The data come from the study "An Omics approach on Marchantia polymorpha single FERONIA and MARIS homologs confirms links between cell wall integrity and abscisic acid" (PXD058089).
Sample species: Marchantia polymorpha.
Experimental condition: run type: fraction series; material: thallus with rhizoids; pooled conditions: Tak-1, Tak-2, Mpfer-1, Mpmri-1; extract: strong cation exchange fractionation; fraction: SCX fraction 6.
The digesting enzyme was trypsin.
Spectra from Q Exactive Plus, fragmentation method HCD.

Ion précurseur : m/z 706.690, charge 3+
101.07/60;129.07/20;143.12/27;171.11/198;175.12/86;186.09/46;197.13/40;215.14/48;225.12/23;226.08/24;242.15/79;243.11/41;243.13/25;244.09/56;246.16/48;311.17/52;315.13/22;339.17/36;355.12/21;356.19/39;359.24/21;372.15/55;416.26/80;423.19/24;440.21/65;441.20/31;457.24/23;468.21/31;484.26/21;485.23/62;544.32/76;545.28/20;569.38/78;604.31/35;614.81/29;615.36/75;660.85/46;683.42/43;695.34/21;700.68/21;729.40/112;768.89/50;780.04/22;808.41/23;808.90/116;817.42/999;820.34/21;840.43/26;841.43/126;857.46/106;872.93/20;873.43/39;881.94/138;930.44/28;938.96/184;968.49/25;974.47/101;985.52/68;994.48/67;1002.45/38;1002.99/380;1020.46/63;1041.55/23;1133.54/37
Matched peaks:
ion	m/z
y1 +R	175.12
y2 +A	246.16
y3 +L	359.24
y4 +G	416.26
y5 +Q	544.32
y6 +A	615.36
y7 +N	729.40
y8 +Q	857.46
y9 +Q	985.52
y14++	768.89
y15++ +P	817.42
y16++ +E	881.94
y17++ +N	938.96
y18++ +A	974.47
y19++ +G	1002.99
b2 +IG	171.11
b3 +A	242.15
b4 +N	356.19
b5 +E	485.23
b8 +PSE(+21.98)	820.34
b10 +LS	1020.46
b11 +I	1133.54
y8-NH3	840.43
y9-NH3	968.49
y15-H2O++	808.41
y15-NH3++	808.90
y16-H2O++	872.93
y16-NH3++	873.43
y17-NH3++	930.44
y19-NH3++	994.48
b4-NH3	339.17
b5-NH3	468.21
b10-H2O	1002.45
a2	143.12
a5	457.24
p-H2O+++	700.68
int(GA)	129.07
int(AN)	186.09
int(NE-H2O)	226.08
int(QN)	243.11
int(NE)	244.09
int(ANE)	315.13
int(GANE)	372.15
Q immonium	101.07
Ranking:
- IGANEPSELSIQQNAQGLAR + a sodium ion in place of a proton (+21.982 Da) (site open), 0.90
Protein match: Fructose-bisphosphate aldolase (AXG93_4324s1250, A0A176VZW8) | Protein positions: 149-168 | Organism: Marchantia polymorpha | Neutral mass: 2117.048 Da